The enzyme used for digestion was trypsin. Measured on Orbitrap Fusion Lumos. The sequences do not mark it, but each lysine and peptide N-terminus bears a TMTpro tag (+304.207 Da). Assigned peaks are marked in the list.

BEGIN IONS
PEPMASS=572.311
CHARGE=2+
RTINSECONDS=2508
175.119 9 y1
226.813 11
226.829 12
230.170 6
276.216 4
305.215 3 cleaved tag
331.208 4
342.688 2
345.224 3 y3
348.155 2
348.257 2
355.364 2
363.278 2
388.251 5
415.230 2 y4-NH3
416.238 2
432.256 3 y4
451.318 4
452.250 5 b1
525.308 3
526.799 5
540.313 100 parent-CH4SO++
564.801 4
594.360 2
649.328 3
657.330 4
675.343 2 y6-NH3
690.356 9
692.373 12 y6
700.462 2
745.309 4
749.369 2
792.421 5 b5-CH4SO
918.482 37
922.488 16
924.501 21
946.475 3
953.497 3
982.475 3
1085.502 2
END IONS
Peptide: M(+15.99)PYSGLR
Match probability: 90%
Other possibilities: none close
Mods: oxidation on M1; Formula: C44[13C]7H83N11[15N]2O14S; Calculated mass: 1142.6079 Da; Intensity explained: 44%; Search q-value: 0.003; Measured neutral mass: 1142.607 Da